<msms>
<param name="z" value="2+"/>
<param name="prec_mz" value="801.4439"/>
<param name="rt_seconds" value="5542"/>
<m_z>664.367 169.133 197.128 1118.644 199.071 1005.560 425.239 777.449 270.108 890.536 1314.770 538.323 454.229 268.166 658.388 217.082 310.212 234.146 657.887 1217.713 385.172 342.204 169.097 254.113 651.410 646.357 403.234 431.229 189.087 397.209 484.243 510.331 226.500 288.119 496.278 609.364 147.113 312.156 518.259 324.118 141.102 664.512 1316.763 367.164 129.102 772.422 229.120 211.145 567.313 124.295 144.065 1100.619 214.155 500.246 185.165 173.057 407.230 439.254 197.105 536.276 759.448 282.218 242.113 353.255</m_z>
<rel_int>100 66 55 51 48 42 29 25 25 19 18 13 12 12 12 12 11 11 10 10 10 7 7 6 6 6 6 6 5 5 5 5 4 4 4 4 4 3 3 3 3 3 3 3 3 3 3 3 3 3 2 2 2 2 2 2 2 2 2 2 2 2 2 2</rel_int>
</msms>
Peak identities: y(1) +K = 147.11, y(2) +S = 234.15, y(3) +Y = 397.21, y(4) +G = 454.23, y(5) +L = 567.31, y(6) +P = 664.37, y(7) +L = 777.45, y(8) +L = 890.54, y(9) +D = 1005.56, y(10) +I = 1118.64, y(11) +V = 1217.71, y(11)++ = 609.36, y(12) +P = 1314.77, y(12)++ = 657.89, b(2) +DT = 217.08, b(3) +A = 288.12, b(4) +P = 385.17, b(5) +V = 484.24, y(1)-H2O = 129.10, y(6)-H2O = 646.36, y(7)-H2O = 759.45, b(2)-H2O = 199.07, b(3)-H2O = 270.11, b(4)-H2O = 367.16, a(2) = 189.09, AP-CO internal = 141.10, AP internal = 169.10, PV-CO internal = 169.13, PV internal = 197.13, LP internal = 211.15, ID internal = 229.12, APV internal = 268.17, PVI internal = 310.21, IDL internal = 342.20, PVID internal = 425.24, PLGY internal = 431.23, DLLP internal = 439.25, PLGYS internal = 518.26, PVIDL internal = 538.32, PVIDLL internal = 651.41, y(12)++ isotope = 658.39
Peptide call: DTAPVIDLLPLGYSK
Assignment confidence: 99%
Formula: C74H120N16O23
Calculated monoisotopic mass: 1600.8712 Da
Precursor error: +1.3 ppm
Intensity explained: 91%
Bond coverage: 13 of 14
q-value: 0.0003
Precursor neutral mass: 1600.873 Da
Residues the ladder does not order: D1-T2

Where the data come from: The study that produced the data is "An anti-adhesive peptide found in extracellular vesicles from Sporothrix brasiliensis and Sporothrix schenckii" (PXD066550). The sample originates from Sporothrix sp. Digestion was done with trypsin. Spectra were acquired by HCD fragmentation; the instrument was Orbitrap Exploris 480.